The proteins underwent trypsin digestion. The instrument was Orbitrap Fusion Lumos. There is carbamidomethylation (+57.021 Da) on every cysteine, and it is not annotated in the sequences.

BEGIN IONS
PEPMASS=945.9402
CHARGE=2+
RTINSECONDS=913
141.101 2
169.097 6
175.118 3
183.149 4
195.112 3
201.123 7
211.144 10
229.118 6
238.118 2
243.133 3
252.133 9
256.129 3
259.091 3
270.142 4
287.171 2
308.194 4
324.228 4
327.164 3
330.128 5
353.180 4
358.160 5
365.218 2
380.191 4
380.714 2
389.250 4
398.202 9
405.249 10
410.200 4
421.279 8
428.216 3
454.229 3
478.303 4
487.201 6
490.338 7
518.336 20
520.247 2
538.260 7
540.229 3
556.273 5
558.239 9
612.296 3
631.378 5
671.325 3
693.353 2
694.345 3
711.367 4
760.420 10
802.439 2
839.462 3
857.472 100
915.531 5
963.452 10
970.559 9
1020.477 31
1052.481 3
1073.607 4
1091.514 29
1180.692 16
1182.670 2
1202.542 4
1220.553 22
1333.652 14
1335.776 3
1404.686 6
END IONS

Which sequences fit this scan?
DLEEALEAGGCDLETLR - almost certain

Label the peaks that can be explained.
{"y1": 175.118, "y3": 389.250, "y5": 631.378, "y8": 963.452, "y9": 1020.477, "y10": 1091.514, "y11": 1220.553, "y12": 1333.652, "y13": 1404.686, "b2": 229.118, "b3": 358.160, "b4": 487.201, "b5": 558.239, "b6": 671.325, "y11-H2O": 1202.542, "b5-H2O": 540.229, "a2": 201.123, "EEA internal": 330.128}